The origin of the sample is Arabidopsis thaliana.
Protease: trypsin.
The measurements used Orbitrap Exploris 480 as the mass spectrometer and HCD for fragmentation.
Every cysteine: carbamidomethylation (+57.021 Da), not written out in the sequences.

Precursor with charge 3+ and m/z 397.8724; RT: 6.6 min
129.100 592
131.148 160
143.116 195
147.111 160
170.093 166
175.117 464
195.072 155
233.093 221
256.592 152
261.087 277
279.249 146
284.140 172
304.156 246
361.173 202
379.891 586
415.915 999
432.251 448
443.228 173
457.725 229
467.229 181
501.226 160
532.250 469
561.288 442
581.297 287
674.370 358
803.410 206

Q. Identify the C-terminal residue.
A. R, that is, arginine.

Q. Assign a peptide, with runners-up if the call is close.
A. KMEELEKER
Assignment confidence: 99%
Also possible: none close

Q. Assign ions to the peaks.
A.
ion	m/z
y1	175.117
y2	304.156
y3	432.251
y7-H2O^2	457.725
y8^2	532.250
y4	561.288
y5	674.370
y6	803.410